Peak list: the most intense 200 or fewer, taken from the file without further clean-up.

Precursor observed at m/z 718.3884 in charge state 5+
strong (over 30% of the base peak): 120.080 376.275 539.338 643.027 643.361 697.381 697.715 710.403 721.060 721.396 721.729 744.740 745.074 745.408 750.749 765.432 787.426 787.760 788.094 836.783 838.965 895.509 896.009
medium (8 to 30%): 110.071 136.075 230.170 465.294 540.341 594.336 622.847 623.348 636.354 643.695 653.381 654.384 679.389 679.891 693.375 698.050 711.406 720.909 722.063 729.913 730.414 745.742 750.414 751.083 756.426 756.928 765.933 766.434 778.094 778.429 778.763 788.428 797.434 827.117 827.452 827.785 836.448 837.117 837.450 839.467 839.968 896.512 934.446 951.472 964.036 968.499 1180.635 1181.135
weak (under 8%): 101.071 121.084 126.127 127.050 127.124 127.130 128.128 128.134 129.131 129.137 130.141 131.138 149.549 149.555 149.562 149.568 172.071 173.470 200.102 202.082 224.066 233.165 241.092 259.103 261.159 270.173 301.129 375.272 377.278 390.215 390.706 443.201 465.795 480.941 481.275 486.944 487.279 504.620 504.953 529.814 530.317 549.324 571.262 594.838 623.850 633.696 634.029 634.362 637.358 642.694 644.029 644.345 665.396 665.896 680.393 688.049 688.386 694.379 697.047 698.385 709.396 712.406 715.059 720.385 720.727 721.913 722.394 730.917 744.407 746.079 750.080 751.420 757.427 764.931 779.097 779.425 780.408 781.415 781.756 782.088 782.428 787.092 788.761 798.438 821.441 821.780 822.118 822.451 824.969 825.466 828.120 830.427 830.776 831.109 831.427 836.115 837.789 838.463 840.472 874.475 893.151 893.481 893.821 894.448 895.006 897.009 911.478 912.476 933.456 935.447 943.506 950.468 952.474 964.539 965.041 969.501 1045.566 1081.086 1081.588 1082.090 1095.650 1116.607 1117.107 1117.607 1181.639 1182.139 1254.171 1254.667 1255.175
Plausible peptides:
- [TMT6plex]-K[TMT6plex]AGVDEEGLTAFLHYAAQFLGNSGNYK[TMT6plex] (99%)
Chemical formula: C155[13C]12H254N37[15N]3O47
Error: +0.8 ppm
Matched intensity: 83%
Organism: Chaetomium thermophilum
Assignments: 787.760: b(18)^3 iso1 | 787.426: b(18)^3 | 745.074: b(17)^3 iso1 | 721.396: b(16)^3 iso1 | 721.060: b(16)^3 | 788.094: b(18)^3 iso2 | 376.275: y(1) | 744.740: b(17)^3 | 539.338: y(2) | 838.965: b(12)^2 | 120.080: F immonium | 745.408: b(17)^3 iso2 | 710.403: y(4) | 643.361: b(14)^3 iso1 | 895.509: b(13)^2 | 697.715: b(15)^3 iso1 | 643.027: b(14)^3 | 765.432: b(11)^2 | 697.381: b(15)^3 | 896.009: b(13)^2 iso1 | 721.729: b(16)^3 iso2 | 836.783: b(19)^3 iso1 | 839.467: b(12)^2 iso1 | 836.448: b(19)^3 | 788.428: b(18)^3 iso3 | 653.381: y(3) | 765.933: b(11)^2 iso1 | 110.071: H immonium | 643.695: b(14)^3 iso2 | 837.117: b(19)^3 iso2 | 698.050: b(15)^3 iso2 | 622.847: b(8)^2 | 679.389: b(9)^2 | 797.434: y(5) | 968.499: y(7) | 465.294: b(5)^2 | 745.742: b(17)^3 iso3 | 711.406: y(4) iso1 | 951.472: y(7)-17 | 729.913: b(10)^2 | 540.341: y(2) iso1 | 839.968: b(12)^2 iso2 | 896.512: b(13)^2 iso2 | 722.063: b(16)^3 iso3 | 756.426: b(11)-18^2 | 679.891: b(9)^2 iso1 | 693.375: y(4)-17 | 730.414: b(10)^2 iso1 | 623.348: b(8)^2 iso1 | 1181.135: b(18)^2 iso1 | 230.170: whole tag | 720.909: b(10)-18^2 | 1180.635: b(18)^2 | 136.075: Y immonium | 964.036: b(14)^2 | 756.928: b(11)-18^2 iso1 | 594.336: b(7)^2 | 837.450: b(19)^3 iso3 | 636.354: y(3)-17 | 766.434: b(11)^2 iso2 | 654.384: y(3) iso1 | 964.539: b(14)^2 iso1 | 377.278: y(1) iso1 | 969.501: y(7) iso1 | 127.130: reporter | 698.385: b(15)^3 iso3 | 259.103: internal GNS | 798.438: y(5) iso1 | 126.127: reporter | 952.474: y(7)-17 iso1 | 831.427: y(13)^2 | 1117.107: b(17)^2 iso1 | 465.795: b(5)^2 iso1 | 780.408: y(5)-17 | 1181.639: b(18)^2 iso2 | 127.124: reporter | 644.029: b(14)^3 iso3 | 1081.588: b(16)^2 iso1 | 128.134: reporter | 1081.086: b(16)^2 | 911.478: y(6) | 202.082: internal NS | 172.071: internal GN | 1116.607: b(17)^2 | 129.131: reporter | 128.128: reporter | 529.814: b(6)^2 | 131.138: reporter | 623.850: b(8)^2 iso2 | 730.917: b(10)^2 iso2 | 965.041: b(14)^2 iso2 | 594.838: b(7)^2 iso1 | 712.406: y(4) iso2 | 129.137: reporter | 130.141: reporter | 897.009: b(13)^2 iso3 | 233.165: internal FL-28 | 893.481: b(21)^3 iso1 | 121.084: F immonium iso1 | 1045.566: b(15)^2 | 241.092: internal GNS-18 | 840.472: b(12)^2 iso3 | 893.151: b(21)^3 | 694.379: y(4)-17 iso1 | 894.448: y(6)-17 | 1254.171: b(19)^2 | 1117.607: b(17)^2 iso2 | 757.427: b(11)-18^2 iso2 | 680.393: b(9)^2 iso2 | 637.358: y(3)-17 iso1 | 893.821: b(21)^3 iso2 | 912.476: y(6) iso1 | 781.415: y(5)-17 iso1 | 1254.667: b(19)^2 iso1 | 390.215: y(5)-18^2 | 1182.139: b(18)^2 iso3 | 261.159: internal FL | 301.129: internal HY | 390.706: y(5)-17^2 | 101.071: Q immonium | 1082.090: b(16)^2 iso2 | 530.317: b(6)^2 iso1 | 443.201: internal HYAA | 200.102: internal AQ | 270.173: y(2)^2 | 1255.175: b(19)^2 iso2

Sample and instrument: This one is from Thermochaetoides thermophila. Sample conditions: strain: CGMCC 3.17990; material: mycelium; medium: CCM medium; time: 3 days growth; temperature: 30, 50 and 55 °C mixed in one TMT set; fraction: 8. Peptides were produced with trypsin as the protease. For these measurements the instrument was Q Exactive Plus and fragmentation was done by HCD.